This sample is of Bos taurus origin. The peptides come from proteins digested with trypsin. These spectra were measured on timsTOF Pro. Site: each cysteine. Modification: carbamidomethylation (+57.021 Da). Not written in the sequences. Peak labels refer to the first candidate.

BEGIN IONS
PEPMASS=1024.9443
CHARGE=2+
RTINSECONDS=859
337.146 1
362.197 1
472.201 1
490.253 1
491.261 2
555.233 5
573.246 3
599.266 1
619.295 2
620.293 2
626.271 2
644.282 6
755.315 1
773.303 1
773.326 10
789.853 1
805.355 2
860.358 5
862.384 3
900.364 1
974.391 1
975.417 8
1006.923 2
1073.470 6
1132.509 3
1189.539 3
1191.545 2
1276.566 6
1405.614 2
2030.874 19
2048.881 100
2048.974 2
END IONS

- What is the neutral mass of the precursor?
  2047.874 Da. Working: subtract the proton mass 1.00728 from the m/z, then multiply by 2.

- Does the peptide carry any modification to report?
  None to report.

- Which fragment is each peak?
  - 362.197: y4
- 472.201: b5
- 490.253: y5
- 555.233: b6-H2O
- 573.246: b6
- 619.295: y6
- 626.271: b7-H2O
- 644.282: b7
- 755.315: b8-H2O
- 773.326: b8
- 805.355: y8
- 860.358: b9
- 862.384: y9
- 974.391: b11
- 1073.470: b12
- 1132.509: y12
- 1189.539: y13
- 1276.566: y14
- 1405.614: y15
- 2048.881: precursor

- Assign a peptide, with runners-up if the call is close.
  {"AAEEATAESGGVNGGEEQGTGK": "very high, 99%"}

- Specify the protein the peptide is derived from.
  Heterogeneous nuclear ribonucleoprotein U-like protein 2 (HNRNPUL2, E1BNQ9), residues 131 to 152.

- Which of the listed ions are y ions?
  y4, y5, y6, y8, y9, y12, y13, y14 and y15.